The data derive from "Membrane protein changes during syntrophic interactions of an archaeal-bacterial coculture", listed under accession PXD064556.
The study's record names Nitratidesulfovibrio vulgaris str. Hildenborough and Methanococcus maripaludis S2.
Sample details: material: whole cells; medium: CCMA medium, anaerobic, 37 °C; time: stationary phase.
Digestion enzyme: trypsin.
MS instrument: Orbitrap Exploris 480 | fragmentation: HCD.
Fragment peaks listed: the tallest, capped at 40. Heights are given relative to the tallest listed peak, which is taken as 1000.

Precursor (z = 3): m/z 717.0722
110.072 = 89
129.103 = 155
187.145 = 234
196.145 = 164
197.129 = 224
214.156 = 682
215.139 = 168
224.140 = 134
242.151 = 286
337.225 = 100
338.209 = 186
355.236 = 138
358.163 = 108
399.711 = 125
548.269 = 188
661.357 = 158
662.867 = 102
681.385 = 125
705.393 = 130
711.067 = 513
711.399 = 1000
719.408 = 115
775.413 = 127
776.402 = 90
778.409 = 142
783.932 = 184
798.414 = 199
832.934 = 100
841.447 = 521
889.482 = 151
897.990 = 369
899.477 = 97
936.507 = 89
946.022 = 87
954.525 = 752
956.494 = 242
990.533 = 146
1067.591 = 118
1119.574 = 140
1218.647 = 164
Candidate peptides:
  QILLDEIEKLGVHLSKNEA	very strong
Elemental formula: C95H161N25O31
Calculated monoisotopic mass: 2148.1790 Da
Matched intensity: 75%
From protein: Response regulator (DVU_1427, Q72C57)
Position in protein: 119-137
Taxon: Nitratidesulfovibrio vulgaris
Peak labels: 548.269 y5, 661.357 y6, 798.414 y7, 399.711 y7++, 1067.591 y10, 662.867 y12++, 719.408 y13++, 783.932 y14++, 841.447 y15++, 897.990 y16++, 242.151 b2, 355.236 b3, 954.525 b8, 775.413 y14-NH3++, 832.934 y15-NH3++, 889.482 y16-NH3++, 946.022 y17-NH3++, 224.140 b2-H2O, 337.225 b3-H2O, 338.209 b3-NH3, 936.507 b8-H2O, 214.156 a2, 711.067 parent-H2O+++, 711.399 parent-NH3+++, 358.163 internal LDE, 110.072 imm. H